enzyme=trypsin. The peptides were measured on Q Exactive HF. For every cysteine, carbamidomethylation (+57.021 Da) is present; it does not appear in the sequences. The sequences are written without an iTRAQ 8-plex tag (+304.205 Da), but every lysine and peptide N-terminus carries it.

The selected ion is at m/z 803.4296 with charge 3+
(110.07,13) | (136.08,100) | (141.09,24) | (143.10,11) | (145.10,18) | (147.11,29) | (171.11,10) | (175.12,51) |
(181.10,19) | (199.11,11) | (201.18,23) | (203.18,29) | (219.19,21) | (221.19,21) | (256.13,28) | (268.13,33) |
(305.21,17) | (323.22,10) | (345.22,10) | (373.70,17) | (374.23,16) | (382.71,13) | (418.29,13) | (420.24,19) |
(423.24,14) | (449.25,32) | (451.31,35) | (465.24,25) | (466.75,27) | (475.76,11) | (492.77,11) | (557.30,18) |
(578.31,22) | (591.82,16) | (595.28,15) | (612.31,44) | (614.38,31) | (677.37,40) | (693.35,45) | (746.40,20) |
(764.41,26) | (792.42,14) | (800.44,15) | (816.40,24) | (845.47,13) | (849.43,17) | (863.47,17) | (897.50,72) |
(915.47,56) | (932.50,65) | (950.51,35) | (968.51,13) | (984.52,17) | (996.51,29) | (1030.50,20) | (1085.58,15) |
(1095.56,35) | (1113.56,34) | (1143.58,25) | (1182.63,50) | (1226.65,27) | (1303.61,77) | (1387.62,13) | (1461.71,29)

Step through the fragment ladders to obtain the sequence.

Precursor m/z 803.4296 at 3+ works out to 2407.267 Da neutral mass.

y series | from C-terminus | start H2O + H+ (19.018):
y1 451.31: +432.29 = K(+304.21)
y2 614.38: +163.07 = Y
y ion 800.44: +186.06 = a gap (could be W, or A + D, or E + G, in either order)
y ion 897.50: +97.06 = P
y ion 984.52: +87.02 = S
y ion 1085.58: +101.06 = T
y ion 1182.63: +97.05 = P
How far from the last y ion to MH+? 1225.64 = a gap, left open

b ladder from the N-terminus, baseline proton = 1.007:
b1 420.24: +419.23 = D with the terminal +304.21
b3 578.31: +158.07 = a gap (could be A + S, or G + T, in either order)
b4 677.37: +99.06 = V
b5 764.41: +87.04 = S
b6 863.47: +99.06 = V
b7 950.51: +87.04 = S
b8 1113.56: +163.05 = Y
b9 1226.65: +113.09 = L/I

Putting the steps together: D[158.07]VSVSYLPTSP[186.06]YK. This is not a full sequence. L stands for leucine or isoleucine, which have the same mass.

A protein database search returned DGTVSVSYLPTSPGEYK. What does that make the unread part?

158.07: GT, 158.069 by calculation
186.06: GE, 186.064 by calculation
Total: 2407.273 Da calculated, 2407.267 Da from the precursor.

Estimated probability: 0.99
Fragment ions: y1 451.31, y2 614.38, y4 800.44, y5 897.50, y5(2+) 449.25, y6 984.52, y6(2+) 492.77, y7 1085.58, y8 1182.63, y8(2+) 591.82, b1 420.24, b3 578.31, b4 677.37, b5 764.41, b6 863.47, b7 950.51, b8 1113.56, b9 1226.65, b5-18 746.40, b6-18 845.47, b7-18 932.50, b8-18 1095.56, int(PT-28) 171.11, int(PT-18) 181.10, int(PT) 199.11, imm. Y 136.08